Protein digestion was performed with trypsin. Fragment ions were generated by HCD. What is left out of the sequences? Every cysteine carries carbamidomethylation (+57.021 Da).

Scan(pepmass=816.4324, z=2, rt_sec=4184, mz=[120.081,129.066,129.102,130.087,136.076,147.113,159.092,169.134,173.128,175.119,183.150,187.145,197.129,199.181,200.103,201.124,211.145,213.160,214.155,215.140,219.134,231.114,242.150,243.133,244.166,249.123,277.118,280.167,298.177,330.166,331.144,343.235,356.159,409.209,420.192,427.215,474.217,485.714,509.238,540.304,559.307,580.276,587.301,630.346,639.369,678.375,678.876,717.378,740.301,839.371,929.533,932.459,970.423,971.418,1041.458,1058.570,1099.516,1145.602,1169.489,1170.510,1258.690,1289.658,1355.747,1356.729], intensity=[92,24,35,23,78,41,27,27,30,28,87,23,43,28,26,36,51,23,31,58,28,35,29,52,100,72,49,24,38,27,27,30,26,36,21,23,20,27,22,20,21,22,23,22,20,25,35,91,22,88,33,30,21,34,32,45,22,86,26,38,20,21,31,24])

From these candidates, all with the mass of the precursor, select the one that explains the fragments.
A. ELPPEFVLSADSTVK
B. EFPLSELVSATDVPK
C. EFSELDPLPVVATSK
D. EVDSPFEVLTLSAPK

B

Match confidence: very high
Fragment annotation: 147.113 (y1), 244.166 (y2), 343.235 (y3), 559.307 (y5), 630.346 (y6), 717.378 (y7), 929.533 (y9), 1058.570 (y10), 1145.602 (y11), 1258.690 (y12), 1355.747 (y13), 678.375 (y13++), 277.118 (b2), 129.102 (y1-H2O), 130.087 (y1-NH3), 356.159 (b3-H2O), 249.123 (a2), 280.167 (int PLS-H2O), 298.177 (int PLS), 330.166 (int LSE), 427.215 (int PLSE), 540.304 (int PLSEL), 639.369 (int PLSELV), 120.081 (immonium F), 678.876 (y13++ isotope)
Probably mixed in: HEEIACVMAQLELS [z=2] - 219.134 (y2), 509.238 (b4), 580.276 (b5), 740.301 (b6), 839.371 (b7)